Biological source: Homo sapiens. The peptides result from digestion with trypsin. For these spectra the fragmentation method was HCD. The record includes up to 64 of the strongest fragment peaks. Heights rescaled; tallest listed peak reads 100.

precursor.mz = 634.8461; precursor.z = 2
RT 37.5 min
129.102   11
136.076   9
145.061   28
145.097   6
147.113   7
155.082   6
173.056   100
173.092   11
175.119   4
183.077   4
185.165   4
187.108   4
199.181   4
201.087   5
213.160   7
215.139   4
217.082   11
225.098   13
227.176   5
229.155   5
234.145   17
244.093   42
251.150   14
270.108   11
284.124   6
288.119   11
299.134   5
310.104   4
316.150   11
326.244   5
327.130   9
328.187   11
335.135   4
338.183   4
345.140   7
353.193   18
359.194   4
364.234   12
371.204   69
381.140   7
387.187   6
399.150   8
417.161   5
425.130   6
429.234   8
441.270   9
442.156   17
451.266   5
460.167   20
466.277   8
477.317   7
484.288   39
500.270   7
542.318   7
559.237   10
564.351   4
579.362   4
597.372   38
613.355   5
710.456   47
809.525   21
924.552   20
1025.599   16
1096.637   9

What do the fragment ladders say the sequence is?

The neutral mass is 1267.678 Da for the 2+ precursor at m/z 634.8461.

y ladder from the C-terminus, baseline water + proton = 19.018:
y1 147.113: +128.095 = K
y2 234.145: +87.032 = S
y3 371.204: +137.059 = H
y4 484.288: +113.084 = L/I
y5 597.372: +113.084 = L/I
y6 710.456: +113.084 = L/I
y7 809.525: +99.069 = V
y8 924.552: +115.027 = D
y9 1025.599: +101.047 = T
y10 1096.637: +71.038 = A
Last y -> MH+ (whole peptide): 172.05 = perhaps D + G (order unknown)

b-ion ladder, read starting at the N-terminus, from a single proton (1.007):
b 173.056: +172.049 = perhaps D + G (order unknown)
b 244.093: +71.037 = A
b 345.140: +101.047 = T
b 460.167: +115.027 = D
b 559.237: +99.070 = V

Result: {172.049}ATDVLLLHSK, incomplete where a mass is shown. L stands for leucine or isoleucine, which have the same mass.

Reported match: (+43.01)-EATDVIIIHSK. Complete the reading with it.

(+43.01)-E accounts for the 172.049 gap (calc. 172.048).
Peptide mass: 1267.677 Da (calculated).

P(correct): 99%
Matched peaks:
  147.113 y1
  234.145 y2
  371.204 y3
  484.288 y4
  597.372 y5
  710.456 y6
  809.525 y7
  924.552 y8
  1025.599 y9
  1096.637 y10
  173.056 b1
  244.093 b2
  345.140 b3
  460.167 b4
  559.237 b5
  129.102 y1-18
  353.193 y3-18
  466.277 y4-18
  579.362 y5-18
  327.130 b3-18
  442.156 b4-18
  145.061 a1
  145.097 AT-28 internal
  155.082 AT-18 internal
  173.092 AT internal
  185.165 VI-28 internal
  199.181 II-28 internal
  213.160 VI internal
  217.082 TD internal
  225.098 HS internal
  227.176 II internal
  251.150 IH internal
  270.108 ATD-18 internal
  288.119 ATD internal
  316.150 TDV internal
  326.244 VII internal
  328.187 DVI internal
  338.183 IHS internal
  364.234 IIH internal
  387.187 ATDV internal
  429.234 TDVI internal
  441.270 DVII internal
  451.266 IIHS internal
  477.317 IIIH internal